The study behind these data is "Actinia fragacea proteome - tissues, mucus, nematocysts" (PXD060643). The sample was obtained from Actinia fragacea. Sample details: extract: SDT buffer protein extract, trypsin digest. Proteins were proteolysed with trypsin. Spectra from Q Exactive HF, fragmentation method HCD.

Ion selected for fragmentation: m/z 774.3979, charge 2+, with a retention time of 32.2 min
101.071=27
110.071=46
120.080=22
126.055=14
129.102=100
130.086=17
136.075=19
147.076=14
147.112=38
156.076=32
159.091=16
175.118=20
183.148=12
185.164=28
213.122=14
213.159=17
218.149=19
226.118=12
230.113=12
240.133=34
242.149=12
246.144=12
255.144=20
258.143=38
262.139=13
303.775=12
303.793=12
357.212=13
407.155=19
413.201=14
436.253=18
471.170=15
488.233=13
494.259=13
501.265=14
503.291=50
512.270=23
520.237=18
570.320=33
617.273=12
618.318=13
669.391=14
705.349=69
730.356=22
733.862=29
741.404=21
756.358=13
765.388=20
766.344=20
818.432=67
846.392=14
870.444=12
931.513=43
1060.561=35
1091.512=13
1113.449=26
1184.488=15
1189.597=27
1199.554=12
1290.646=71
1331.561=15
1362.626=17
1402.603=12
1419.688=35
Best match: KETEEILSDSGLAR
Confidence in the match: confident
Modified residues: none
Chemical formula: C64H110N18O26
Precursor error: -1.7 ppm
Matched intensity: 38%
Backbone bonds with an ion: 10 of 13
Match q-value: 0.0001
Protein: Uncharacterized protein LOC116287130 isoform X1 (LOC116287130, A0A6P8HAV6)
Peak labels: y(1) (175.118); b(2)-18 (240.133); int. GLA (242.149); b(2) (258.143); b(4) (488.233); y(5) (503.291); b(5) (617.273); y(6) (618.318); y(7) (705.349); b(6) (730.356); prec-18^2+ (765.388); y(8) (818.432); y(9) (931.513); y(10) (1060.561); y(11) (1189.597); y(12) (1290.646); y(13) (1419.688)